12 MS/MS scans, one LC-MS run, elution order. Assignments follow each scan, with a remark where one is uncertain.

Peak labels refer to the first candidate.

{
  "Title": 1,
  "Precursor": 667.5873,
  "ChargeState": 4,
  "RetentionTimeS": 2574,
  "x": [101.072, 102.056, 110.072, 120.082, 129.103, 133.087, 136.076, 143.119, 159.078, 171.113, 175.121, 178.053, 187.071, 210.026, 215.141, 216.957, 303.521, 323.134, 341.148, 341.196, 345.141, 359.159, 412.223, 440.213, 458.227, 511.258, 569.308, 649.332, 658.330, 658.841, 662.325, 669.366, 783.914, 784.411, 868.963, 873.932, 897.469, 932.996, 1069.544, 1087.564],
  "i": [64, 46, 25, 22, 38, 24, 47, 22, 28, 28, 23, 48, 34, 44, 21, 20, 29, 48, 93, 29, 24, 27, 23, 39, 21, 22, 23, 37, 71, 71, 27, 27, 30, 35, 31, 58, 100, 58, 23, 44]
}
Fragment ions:
341.196	y3 +HGK
569.308	y5 +EV
1087.564	y10
669.366	y12^2 +HI
783.914	y14^2 +TQ
868.963	y16^2 +GI
897.469	y17^2 +G
932.996	y18^2 +A
1069.544	y21^2 +SGE
359.159	b3 +ETQ
458.227	b4 +V
129.103	y1-18
341.148	b3-18
440.213	b4-18
511.258	b5-18
102.056	a1
143.119	int VA-28
159.078	int AS
171.113	int VA
187.071	int GE
215.141	int IT
345.141	int ASGE
101.072	immonium Q
110.072	immonium H
136.076	immonium Y
784.411	y14^2 iso1
Interpretation: ETQVASGEAGGITQHIGAYQVEVHGK selected as M+1
Certainty: 90%
Competing matches: -
From protein: Translation initiation factor IF-2 (infB, A0ABT6THF9)
Measured neutral mass: 2666.320 Da (M+1 peak)

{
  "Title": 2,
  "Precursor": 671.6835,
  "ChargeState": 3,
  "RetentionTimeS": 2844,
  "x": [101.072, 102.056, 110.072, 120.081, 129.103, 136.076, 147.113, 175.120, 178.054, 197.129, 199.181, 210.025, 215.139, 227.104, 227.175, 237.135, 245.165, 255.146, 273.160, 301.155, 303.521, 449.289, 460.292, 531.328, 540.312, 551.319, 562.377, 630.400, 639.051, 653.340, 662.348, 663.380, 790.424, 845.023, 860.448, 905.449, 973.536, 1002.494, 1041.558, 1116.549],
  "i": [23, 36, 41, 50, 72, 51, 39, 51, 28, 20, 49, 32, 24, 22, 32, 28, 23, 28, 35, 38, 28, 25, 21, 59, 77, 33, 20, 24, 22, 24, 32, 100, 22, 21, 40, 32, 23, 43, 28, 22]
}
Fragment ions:
175.120	y1 +R
460.292	y4 +TAL
531.328	y5 +A
630.400	y6 +V
790.424	y7 +C(cam)
905.449	y8 +D
237.135	b2 +HV
449.289	b4 +IV
562.377	b5 +I
110.072	immonium H
Interpretation: HVIVIGGGDTGTDC(cam)VATALR selected as M+1
Certainty: 90%
Competing matches: -
From protein: Glutamate synthase subunit beta (KB449_12025, A0ABT6THD1)
Measured neutral mass: 2012.029 Da (M+1 peak)

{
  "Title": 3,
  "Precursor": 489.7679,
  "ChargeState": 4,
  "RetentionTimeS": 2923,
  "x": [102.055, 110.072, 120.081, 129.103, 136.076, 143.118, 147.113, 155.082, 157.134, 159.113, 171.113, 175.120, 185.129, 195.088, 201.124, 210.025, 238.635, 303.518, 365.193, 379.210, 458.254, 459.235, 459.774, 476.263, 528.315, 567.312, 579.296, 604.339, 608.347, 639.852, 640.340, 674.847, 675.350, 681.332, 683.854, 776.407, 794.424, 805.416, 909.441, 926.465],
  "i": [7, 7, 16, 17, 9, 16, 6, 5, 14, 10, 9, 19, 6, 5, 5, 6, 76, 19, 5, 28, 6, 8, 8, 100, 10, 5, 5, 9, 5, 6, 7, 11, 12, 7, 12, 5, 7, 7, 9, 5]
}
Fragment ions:
175.120	y1 +R
379.210	y3 +GF
476.263	y4 +P
238.635	y4^2
805.416	y7 +ESI
171.113	b2 +GL
365.193	b4 +GH
681.332	b8
794.424	b9 +I
909.441	b10 +D
640.340	b13^2 +KLE
683.854	b14^2 +S
458.254	y4-18
459.235	y4-17
776.407	b9-18
674.847	b14-18^2
143.118	a2
155.082	int PG
195.088	int GH
201.124	int SI
102.055	immonium E
110.072	immonium H
120.081	immonium F
675.350	b14-18^2 iso1
Interpretation: GLGHTGGTIDKLESIPGFR selected as M+1
Certainty: 99%
Competing matches: -
From protein: Pyrimidine-nucleoside phosphorylase (KB449_10610, A0ABT6THU9)
Measured neutral mass: 1955.042 Da (M+1 peak)

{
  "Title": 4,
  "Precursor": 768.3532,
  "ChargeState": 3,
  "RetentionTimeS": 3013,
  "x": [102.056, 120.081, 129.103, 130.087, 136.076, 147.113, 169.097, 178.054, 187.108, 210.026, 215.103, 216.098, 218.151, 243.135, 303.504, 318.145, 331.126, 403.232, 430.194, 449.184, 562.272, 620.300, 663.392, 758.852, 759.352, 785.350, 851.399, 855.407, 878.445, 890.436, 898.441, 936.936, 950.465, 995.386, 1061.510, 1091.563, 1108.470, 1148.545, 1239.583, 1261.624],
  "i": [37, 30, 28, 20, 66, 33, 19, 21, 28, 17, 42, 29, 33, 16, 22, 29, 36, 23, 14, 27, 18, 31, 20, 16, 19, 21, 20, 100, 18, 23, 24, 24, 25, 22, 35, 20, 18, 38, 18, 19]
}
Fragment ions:
147.113	y1 +K
218.151	y2 +A
1061.510	y9
1148.545	y10 +S
1261.624	y11 +I
855.407	y15^2
936.936	y16^2 +Y
215.103	b2 +VD
430.194	b5 +SGA
129.103	y1-18
130.087	y1-17
187.108	a2
216.098	int SGA
318.145	int YPG
331.126	int DSGA
449.184	int PGYM
562.272	int PGYMI
136.076	immonium Y
Interpretation: VDSGAYPGYMISPHYDSMIAK selected as M+1
Certainty: 90%
Competing matches: -
From protein: Biotin carboxylase (accC, A0ABT6TEU1)
Measured neutral mass: 2302.038 Da (M+1 peak)

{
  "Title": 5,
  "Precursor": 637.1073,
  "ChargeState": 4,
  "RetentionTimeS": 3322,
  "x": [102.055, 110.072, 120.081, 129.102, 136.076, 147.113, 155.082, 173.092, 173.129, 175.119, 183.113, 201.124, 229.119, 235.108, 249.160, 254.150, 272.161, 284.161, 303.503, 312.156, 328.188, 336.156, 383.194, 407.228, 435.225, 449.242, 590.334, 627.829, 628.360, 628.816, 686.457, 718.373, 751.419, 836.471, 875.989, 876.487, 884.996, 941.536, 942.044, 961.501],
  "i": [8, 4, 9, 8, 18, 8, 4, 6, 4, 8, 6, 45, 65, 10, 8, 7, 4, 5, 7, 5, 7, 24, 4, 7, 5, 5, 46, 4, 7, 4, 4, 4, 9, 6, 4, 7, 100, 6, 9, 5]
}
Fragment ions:
175.119	y1 +R
686.457	y6
751.419	y13^2
836.471	y15^2 +GI
884.996	y16^2 +P
590.334	y16^3
941.536	y17^2 +I
229.119	b2 +VE
328.188	b3 +V
875.989	y16-18^2
876.487	y16-17^2
201.124	a2
155.082	int PG
173.092	int TA
235.108	int AY
254.150	int VTA-18
272.161	int VTA
336.156	int TAY
435.225	int VTAY
449.242	int TAYI
102.055	immonium E
110.072	immonium H
136.076	immonium Y
942.044	y17^2 iso1
Interpretation: VEVTAYIPGIGHNLQEHSVVLIR selected as M+1
Certainty: 90%
Competing matches: -
From protein: Small ribosomal subunit protein uS12 (rpsL, A0ABT6T978)
Measured neutral mass: 2544.400 Da (M+1 peak)

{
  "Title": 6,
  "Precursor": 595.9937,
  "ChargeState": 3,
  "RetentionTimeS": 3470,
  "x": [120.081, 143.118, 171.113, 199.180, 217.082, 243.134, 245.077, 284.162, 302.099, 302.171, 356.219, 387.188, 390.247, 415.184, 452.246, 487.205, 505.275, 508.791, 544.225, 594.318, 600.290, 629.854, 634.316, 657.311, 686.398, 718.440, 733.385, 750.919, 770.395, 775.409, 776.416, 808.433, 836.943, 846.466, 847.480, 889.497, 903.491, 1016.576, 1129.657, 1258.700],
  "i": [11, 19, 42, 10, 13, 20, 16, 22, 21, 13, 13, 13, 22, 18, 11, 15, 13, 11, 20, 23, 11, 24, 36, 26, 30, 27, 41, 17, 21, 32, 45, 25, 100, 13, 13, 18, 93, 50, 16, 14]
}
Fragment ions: no assignments
Interpretation: unidentified
Measured neutral mass: 1784.959 Da

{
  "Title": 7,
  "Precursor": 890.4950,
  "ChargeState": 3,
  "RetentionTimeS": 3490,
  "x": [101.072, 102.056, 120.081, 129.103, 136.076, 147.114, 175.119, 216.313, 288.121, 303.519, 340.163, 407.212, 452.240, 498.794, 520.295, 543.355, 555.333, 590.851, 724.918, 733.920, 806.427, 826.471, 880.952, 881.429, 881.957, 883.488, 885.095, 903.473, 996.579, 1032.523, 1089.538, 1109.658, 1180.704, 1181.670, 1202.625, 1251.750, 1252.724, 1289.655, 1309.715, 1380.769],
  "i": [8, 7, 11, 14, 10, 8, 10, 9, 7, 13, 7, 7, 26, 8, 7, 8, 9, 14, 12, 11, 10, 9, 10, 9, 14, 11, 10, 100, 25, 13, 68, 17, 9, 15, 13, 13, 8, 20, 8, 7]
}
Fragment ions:
175.119	y1 +R
407.212	y3 +TM
520.295	y4 +L
806.427	y7 +GTQ
903.473	y8 +P
452.240	y8^2
1032.523	y9 +E
1089.538	y10 +G
1202.625	y11 +I
1289.655	y12 +S
826.471	b8
883.488	b9 +G
996.579	b10 +I
498.794	b10^2
1109.658	b11 +I
555.333	b11^2
1180.704	b12 +A
590.851	b12^2
1251.750	b13 +A
733.920	b15^2 +QS
724.918	b15-18^2
101.072	immonium Q
102.056	immonium E
Interpretation: KVEIGEAVGIIAAQSIGEPGTQLTMR selected as M+1
Certainty: 98%
Competing matches: -
From protein: DNA-directed RNA polymerase subunit beta' (rpoC, A0ABT6T964)
Measured neutral mass: 2668.463 Da (M+1 peak)

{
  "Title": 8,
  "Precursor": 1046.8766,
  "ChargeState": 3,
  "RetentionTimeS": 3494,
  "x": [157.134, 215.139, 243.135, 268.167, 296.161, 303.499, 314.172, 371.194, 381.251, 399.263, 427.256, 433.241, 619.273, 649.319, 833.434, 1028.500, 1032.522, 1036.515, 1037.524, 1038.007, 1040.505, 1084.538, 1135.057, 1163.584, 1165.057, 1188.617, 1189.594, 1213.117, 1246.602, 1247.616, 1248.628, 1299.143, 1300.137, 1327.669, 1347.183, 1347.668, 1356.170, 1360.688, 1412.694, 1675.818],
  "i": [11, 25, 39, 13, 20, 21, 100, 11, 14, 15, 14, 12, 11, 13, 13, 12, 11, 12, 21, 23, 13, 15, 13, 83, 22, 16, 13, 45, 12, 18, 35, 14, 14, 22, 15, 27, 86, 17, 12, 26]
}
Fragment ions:
433.241	y5
649.319	y7 +SE
833.434	y9 +AL
1032.522	y11 +AQ
1188.617	y13 +GV
1360.688	y15 +GD
1675.818	y18 +PAF
1084.538	y23^2
1135.057	y24^2 +T
1163.584	y25^2 +G
1213.117	y26^2 +V
1248.628	y27^2 +A
1299.143	y28^2 +T
1327.669	y29^2 +G
1356.170	y30^2 +G
1412.694	y31^2 +I
243.135	b2 +EL
314.172	b3 +A
427.256	b4 +I
1347.183	y30-18^2
1347.668	y30-17^2
296.161	b3-18
215.139	a2
399.263	a4
Interpretation: ELAIGGTAVGTGINAHPAFGDGVAQALSEATGGK selected as M+1
Certainty: 99%
Competing matches: -
From protein: Fumarate hydratase class II (fumC, A0ABT6TTG7)
Measured neutral mass: 3137.608 Da (M+1 peak)

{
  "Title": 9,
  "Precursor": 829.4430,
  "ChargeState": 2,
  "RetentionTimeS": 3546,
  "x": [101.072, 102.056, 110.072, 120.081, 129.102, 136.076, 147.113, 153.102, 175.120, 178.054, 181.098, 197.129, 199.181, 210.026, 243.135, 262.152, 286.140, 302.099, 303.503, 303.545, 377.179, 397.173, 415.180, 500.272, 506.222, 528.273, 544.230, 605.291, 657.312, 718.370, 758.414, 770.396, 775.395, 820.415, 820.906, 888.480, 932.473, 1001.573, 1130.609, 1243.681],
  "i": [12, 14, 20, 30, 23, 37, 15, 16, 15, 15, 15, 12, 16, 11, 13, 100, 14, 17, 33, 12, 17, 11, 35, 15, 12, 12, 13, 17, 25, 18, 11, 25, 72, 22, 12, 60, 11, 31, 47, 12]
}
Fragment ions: no assignments
Interpretation: no reliable match
Measured neutral mass: 1656.871 Da

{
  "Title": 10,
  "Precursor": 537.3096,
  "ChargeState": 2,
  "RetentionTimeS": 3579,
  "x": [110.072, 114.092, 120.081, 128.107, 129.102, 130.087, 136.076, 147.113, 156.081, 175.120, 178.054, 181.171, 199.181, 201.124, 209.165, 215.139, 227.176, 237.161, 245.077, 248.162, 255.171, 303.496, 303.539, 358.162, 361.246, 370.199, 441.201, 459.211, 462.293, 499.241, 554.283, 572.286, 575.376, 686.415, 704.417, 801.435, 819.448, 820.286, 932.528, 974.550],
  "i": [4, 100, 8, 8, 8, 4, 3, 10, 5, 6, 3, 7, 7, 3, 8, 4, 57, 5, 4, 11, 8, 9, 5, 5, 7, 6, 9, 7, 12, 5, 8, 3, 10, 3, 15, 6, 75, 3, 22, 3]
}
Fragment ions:
147.113	y1 +K
248.162	y2 +T
361.246	y3 +L
462.293	y4 +T
575.376	y5 +L
704.417	y6 +E
819.448	y7 +D
932.528	y8 +L
255.171	b2 +(ac)-VL
370.199	b3 +D
499.241	b4 +E
129.102	y1-18
130.087	y1-17
686.415	y6-18
801.435	y7-18
237.161	b2-18
114.092	a1
227.176	a2
215.139	int LT
245.077	int DE
358.162	int LDE
459.211	int DELT
Interpretation: (ac)-VLDELTLTK
Certainty: 85%
Competing matches: other 15%
Precursor mass error: +2.8 ppm
From protein: Keratin, type I cytoskeletal 10 (KRT10, P13645)
Measured neutral mass: 1072.605 Da

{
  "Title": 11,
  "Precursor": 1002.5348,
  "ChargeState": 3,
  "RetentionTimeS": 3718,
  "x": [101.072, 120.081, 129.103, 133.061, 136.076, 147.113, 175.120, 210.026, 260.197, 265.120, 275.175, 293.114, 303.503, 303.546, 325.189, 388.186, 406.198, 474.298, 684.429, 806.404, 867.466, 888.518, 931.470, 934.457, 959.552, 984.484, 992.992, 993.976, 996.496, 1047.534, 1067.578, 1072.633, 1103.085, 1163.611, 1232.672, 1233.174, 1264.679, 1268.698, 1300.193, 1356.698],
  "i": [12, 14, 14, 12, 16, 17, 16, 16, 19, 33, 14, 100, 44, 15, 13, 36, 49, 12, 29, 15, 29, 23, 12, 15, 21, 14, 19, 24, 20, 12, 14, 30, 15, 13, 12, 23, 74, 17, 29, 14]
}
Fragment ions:
147.113	y1 +K
260.197	y2 +I
474.298	y4 +VD
684.429	y6 +PL
888.518	y8 +GF
959.552	y9 +A
1072.633	y10 +L
1264.679	y24^2
1300.193	y25^2 +A
293.114	b2 +EY
406.198	b3 +I
129.103	y1-18
1232.672	y24-64^2
388.186	b3-18
265.120	a2
325.189	int PVQ
101.072	immonium Q
120.081	immonium F
136.076	immonium Y
1233.174	y24-64^2 iso1
Interpretation: EYIAPVQAGIEESM(ox)KNGVLAGFPLVDIK selected as M+1
Certainty: 85%
Competing matches: other 15%
Measured neutral mass: 3004.583 Da (M+1 peak)

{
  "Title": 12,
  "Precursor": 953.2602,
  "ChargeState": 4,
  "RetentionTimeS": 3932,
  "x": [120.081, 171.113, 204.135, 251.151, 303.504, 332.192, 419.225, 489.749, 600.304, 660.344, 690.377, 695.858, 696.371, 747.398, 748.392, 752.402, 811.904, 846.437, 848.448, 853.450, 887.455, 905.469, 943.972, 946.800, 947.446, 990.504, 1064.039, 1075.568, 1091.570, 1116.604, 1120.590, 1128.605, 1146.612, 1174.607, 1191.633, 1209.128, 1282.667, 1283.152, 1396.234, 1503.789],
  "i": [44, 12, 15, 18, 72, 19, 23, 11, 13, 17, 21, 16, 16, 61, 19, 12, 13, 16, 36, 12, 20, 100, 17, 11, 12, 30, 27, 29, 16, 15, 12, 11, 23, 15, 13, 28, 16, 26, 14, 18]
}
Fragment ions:
204.135	y2 +GK
332.192	y4 +GA
419.225	y5 +S
690.377	y8 +GTI
747.398	y9 +G
848.448	y10 +T
905.469	y11 +G
1075.568	y13 +GI
1146.612	y14 +A
251.151	b2 +IH
752.402	b7
489.749	b9^2 +PE
1091.570	b10 +I
660.344	b12^2 +VE
695.858	b13^2 +A
1503.789	b14 +I
1209.128	b23^2
1282.667	b24^2 +F
1396.234	b27^2 +VAG
887.455	y11-18
1128.605	y14-18
171.113	int VA
120.081	immonium F
Interpretation: IHLETTGPEIVEAINSLDGKLDAFVAGIGTGGTISGAGK selected as M+1
Certainty: 98%
Competing matches: -
From protein: Cysteine synthase (cysK, A0ABT6TR73)
Measured neutral mass: 3809.012 Da (M+1 peak)

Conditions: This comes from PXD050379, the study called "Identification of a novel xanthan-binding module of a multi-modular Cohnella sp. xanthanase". The biological material was derived from Cohnella sp. The sample: strain: 56 VKM B-36720; genome: JAZDQE000000000; material: culture supernatant (secretome); extract: in-gel tryptic digest. enzyme=trypsin. MS instrument: Q Exactive HF | fragmentation: HCD.